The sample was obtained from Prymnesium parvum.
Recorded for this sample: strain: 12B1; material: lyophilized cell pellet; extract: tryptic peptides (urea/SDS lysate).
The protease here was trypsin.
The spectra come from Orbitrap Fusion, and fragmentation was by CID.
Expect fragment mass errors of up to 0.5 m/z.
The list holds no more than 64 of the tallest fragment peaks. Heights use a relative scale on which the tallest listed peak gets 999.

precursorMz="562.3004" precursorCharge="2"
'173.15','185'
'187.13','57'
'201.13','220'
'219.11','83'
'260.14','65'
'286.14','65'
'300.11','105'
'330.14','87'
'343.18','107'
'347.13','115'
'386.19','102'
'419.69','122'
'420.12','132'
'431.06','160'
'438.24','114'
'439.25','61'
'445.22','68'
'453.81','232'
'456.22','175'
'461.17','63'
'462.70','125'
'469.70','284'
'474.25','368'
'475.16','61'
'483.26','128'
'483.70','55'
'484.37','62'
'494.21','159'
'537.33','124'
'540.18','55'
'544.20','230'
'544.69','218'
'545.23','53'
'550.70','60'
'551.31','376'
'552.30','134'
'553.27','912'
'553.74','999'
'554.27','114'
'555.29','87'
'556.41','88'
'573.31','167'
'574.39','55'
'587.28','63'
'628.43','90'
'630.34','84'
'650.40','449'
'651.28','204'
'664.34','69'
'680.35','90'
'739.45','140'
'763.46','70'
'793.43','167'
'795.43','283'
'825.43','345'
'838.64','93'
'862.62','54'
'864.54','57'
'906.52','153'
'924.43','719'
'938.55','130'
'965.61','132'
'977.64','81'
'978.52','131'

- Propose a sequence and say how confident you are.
  SATTLVGFAEK
Match confidence: almost certain

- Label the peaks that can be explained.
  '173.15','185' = ?
'187.13','57' = ?
'201.13','220' = ?
'219.11','83' = ?
'260.14','65' = b(3)
'286.14','65' = ?
'300.11','105' = ?
'330.14','87' = y(3)-NH3
'343.18','107' = b(4)-H2O
'347.13','115' = y(3)
'386.19','102' = ?
'419.69','122' = ?
'420.12','132' = ?
'431.06','160' = ?
'438.24','114' = ?
'439.25','61' = ?
'445.22','68' = ?
'453.81','232' = ?
'456.22','175' = b(5)-H2O
'461.17','63' = ?
'462.70','125' = ?
'469.70','284' = ?
'474.25','368' = b(5)
'475.16','61' = b(5) 13C
'483.26','128' = y(9)(2+)
'483.70','55' = ?
'484.37','62' = ?
'494.21','159' = y(4)
'537.33','124' = ?
'540.18','55' = ?
'544.20','230' = ?
'544.69','218' = ?
'545.23','53' = ?
'550.70','60' = ?
'551.31','376' = y(5)
'552.30','134' = y(5) 13C
'553.27','912' = ?
'553.74','999' = precursor-H2O(2+)
'554.27','114' = ?
'555.29','87' = ?
'556.41','88' = ?
'573.31','167' = b(6)
'574.39','55' = b(6) 13C
'587.28','63' = ?
'628.43','90' = ?
'630.34','84' = b(7)
'650.40','449' = y(6)
'651.28','204' = y(6) 13C
'664.34','69' = ?
'680.35','90' = ?
'739.45','140' = ?
'763.46','70' = y(7)
'793.43','167' = ?
'795.43','283' = ?
'825.43','345' = ?
'838.64','93' = ?
'862.62','54' = ?
'864.54','57' = y(8)
'906.52','153' = ?
'924.43','719' = ?
'938.55','130' = ?
'965.61','132' = y(9)
'977.64','81' = b(10)
'978.52','131' = ?

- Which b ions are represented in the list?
  b3, b5, b6, b7 and b10.

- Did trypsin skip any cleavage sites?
  No, none.

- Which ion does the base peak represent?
  You are looking at precursor-H2O(2+) at m/z 553.74, which corresponds to the whole peptide after loss of water.

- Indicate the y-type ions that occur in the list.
  y3, y4, y5, y6, y7, y8 and y9.